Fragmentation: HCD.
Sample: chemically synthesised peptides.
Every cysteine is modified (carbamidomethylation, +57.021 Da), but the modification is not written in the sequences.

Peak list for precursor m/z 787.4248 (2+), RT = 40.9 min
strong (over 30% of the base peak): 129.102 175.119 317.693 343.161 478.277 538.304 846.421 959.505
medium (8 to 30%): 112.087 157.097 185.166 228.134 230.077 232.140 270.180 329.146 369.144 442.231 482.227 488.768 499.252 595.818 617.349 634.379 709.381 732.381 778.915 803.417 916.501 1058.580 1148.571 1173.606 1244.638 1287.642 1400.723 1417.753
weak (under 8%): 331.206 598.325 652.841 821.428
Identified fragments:
175.119 → y1
232.140 → y2
331.206 → y3
478.277 → y4
634.379 → y5
488.768 → y8²⁺
538.304 → y9²⁺
595.818 → y10²⁺
652.841 → y11²⁺
1417.753 → y12
709.381 → y12²⁺
157.097 → b2
270.180 → b3
499.252 → b5
598.325 → b6
617.349 → y5-NH3
732.381 → y6-NH3
846.421 → y7-NH3
959.505 → y8-NH3
1058.580 → y9-NH3
1173.606 → y10-NH3
1287.642 → y11-NH3
1400.723 → y12-NH3
482.227 → b5-NH3
129.102 → a2
778.915 → precursor-NH3²⁺
228.134 → int. IN
230.077 → int. ND
329.146 → int. NDV
343.161 → int. IND
442.231 → int. VIND
112.087 → R-NH3 immonium
Top hit: GVINDVINDRFVGR
Reliability: 99%
Share of listed intensity explained: 86%
Backbone bonds with an ion: 10 of 13
Measured neutral mass: 1572.835 Da
Residues whose order the peaks leave open: G1-V2, I7-D9